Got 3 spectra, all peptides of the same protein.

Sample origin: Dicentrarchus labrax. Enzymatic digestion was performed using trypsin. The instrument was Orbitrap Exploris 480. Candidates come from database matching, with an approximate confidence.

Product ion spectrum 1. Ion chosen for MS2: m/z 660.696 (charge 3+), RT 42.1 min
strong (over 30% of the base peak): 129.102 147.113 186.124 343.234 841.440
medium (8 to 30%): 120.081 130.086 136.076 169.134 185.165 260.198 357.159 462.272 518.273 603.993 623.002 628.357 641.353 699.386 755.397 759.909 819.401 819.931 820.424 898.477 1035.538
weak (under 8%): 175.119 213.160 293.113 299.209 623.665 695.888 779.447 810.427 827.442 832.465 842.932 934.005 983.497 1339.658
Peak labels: y1 +K 147.113, y3 +PV 343.234, y6 +PMQ 699.386, y7 +Q 827.442, y8 +A 898.477, y9 +H 1035.538, y9^2 518.273, y13^2 759.909, y14^2 +Y 841.440, y15^3 +K 603.993, y16^2 +G 934.005, y16^3 623.002, b3 +LGK 299.209, b4 +Y 462.272, b7 +ELQ 832.465, b11^2 641.353, b13^2 +PM 755.397, y1-H2O 129.102, y1-NH3 130.086, int(GK) 186.124, int(YE) 293.113, int(QPM) 357.159, immonium Y 136.076
Matches:
#1 LGKYELQIHAQPMQPVK [99%]

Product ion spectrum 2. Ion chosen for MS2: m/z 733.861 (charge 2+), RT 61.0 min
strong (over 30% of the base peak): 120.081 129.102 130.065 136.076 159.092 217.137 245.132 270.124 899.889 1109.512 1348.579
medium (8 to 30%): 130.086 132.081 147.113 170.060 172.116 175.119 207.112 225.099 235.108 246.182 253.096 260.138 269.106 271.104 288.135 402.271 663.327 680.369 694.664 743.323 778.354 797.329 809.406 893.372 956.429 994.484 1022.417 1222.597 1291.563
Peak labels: y1 +K 147.113, y2 +V 246.182, y4 +GV 402.271, y6 +YD 680.369, y7 +E 809.406, y9 +GQ 994.484, y10 +D 1109.512, y11 +I 1222.597, b2 +ML 245.132, y1-H2O 129.102, y1-NH3 130.086, a2 217.137, immonium Y 136.076
Matches:
#1 MLIDGQEYDGVVK [99%]

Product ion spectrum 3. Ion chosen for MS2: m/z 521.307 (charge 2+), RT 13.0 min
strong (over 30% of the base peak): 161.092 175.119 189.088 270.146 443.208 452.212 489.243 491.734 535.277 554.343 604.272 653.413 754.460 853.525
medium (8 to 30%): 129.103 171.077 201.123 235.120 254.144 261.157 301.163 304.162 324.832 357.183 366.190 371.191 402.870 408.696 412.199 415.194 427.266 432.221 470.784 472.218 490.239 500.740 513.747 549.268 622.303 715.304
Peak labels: y5 554.343, y6 +V 653.413, y7 +T 754.460, y8 +V 853.525, y8^2 427.266, y9^2 +S 470.784, b2 +TS 189.088, y1-H2O 129.103, b2-H2O 171.077, b3-H2O 270.146, b4-H2O 371.191, a2 161.092
Matches:
#1 TSVTVAAHKK [99%]

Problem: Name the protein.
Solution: Inter-alpha-trypsin inhibitor heavy chain 3b, tandem duplicate 1 (LOC127372346, A0A8P4KPX1).

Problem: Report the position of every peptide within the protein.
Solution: MLIDGQEYDGVVK (78-90), TSVTVAAHKK (124-133), LGKYELQIHAQPMQPVK (148-164).

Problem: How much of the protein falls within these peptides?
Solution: 40 of the 919 residues, or 4%.